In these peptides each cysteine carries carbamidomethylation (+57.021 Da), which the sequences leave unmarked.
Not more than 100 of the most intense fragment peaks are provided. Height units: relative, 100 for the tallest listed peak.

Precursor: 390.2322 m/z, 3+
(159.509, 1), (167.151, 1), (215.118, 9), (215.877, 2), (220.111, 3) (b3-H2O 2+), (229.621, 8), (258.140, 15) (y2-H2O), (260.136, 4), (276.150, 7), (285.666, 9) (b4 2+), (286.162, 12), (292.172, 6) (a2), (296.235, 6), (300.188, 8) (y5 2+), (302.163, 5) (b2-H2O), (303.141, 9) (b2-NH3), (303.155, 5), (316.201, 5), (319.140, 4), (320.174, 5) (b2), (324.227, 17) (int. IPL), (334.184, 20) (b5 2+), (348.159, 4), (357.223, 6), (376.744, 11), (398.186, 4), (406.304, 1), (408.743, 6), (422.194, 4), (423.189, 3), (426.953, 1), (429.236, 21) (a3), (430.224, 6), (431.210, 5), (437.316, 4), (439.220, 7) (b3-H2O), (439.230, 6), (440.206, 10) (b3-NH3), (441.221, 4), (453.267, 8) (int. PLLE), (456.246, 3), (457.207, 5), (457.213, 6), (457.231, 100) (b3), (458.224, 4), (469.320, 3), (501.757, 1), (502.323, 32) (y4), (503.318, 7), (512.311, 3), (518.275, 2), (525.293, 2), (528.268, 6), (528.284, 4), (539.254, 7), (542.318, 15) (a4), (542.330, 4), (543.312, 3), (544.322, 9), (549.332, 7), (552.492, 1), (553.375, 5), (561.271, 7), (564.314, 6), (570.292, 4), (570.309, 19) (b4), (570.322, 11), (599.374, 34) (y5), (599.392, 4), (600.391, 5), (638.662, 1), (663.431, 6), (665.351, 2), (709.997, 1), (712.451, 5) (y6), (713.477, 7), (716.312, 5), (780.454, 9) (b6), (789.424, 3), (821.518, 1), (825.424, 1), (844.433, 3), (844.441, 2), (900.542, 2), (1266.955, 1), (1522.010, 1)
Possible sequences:
#1 RYHIPLLEK (99%)
Modified residues: none
Elemental formula: C55H89N15O13
Calculated mass: 1167.6764 Da
Share of listed intensity explained: 55%
Backbone bonds with an ion: 5 of 8
Organism: Candidatus Lokiarchaeum
Observed mass: 1167.675 Da
Residues the ladder does not order: R1-Y2, L7-K9

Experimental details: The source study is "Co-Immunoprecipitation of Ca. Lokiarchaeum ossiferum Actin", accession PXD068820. This one is from Candidatus Lokiarchaeum ossiferum. The sample: material: formaldehyde-crosslinked cell lysate; treatment: IgG beads (control); extract: immunoprecipitation, on-bead digest. Digestion was done with trypsin. The peptides were measured on timsTOF HT.